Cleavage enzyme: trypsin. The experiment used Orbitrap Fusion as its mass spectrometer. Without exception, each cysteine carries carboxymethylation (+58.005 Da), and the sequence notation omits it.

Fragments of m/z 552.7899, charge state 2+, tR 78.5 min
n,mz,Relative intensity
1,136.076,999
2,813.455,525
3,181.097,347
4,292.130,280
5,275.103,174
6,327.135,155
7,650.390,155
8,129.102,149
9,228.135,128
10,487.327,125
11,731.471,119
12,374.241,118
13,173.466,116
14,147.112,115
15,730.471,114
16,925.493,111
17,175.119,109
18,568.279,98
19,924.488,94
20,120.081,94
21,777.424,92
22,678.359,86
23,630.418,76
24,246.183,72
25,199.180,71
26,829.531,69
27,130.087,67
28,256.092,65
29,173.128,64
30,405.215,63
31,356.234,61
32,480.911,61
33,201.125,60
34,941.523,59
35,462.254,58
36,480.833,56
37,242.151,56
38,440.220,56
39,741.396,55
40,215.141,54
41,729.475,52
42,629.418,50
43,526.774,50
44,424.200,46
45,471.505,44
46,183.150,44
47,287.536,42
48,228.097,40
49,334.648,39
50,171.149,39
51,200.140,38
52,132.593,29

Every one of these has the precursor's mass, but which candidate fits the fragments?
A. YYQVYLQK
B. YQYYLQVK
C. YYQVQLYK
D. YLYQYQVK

Best fit: B
Looking at matched b and y ions, we get 4 for A, 8 for B, 4 for C and 6 for D.

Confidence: almost certain
Fragment annotation: 147.112 (y1), 246.183 (y2), 374.241 (y3), 487.327 (y4), 650.390 (y5), 813.455 (y6), 941.523 (y7), 292.130 (b2), 129.102 (y1-H2O), 130.087 (y1-NH3), 924.488 (y7-NH3), 275.103 (b2-NH3), 200.140 (internal QV-CO), 228.135 (internal QV), 242.151 (internal LQ), 327.135 (internal YY), 405.215 (internal YLQ), 440.220 (internal YYL), 568.279 (internal QYYL), 136.076 (Imm-Y), 925.493 (y7-NH3 isotope)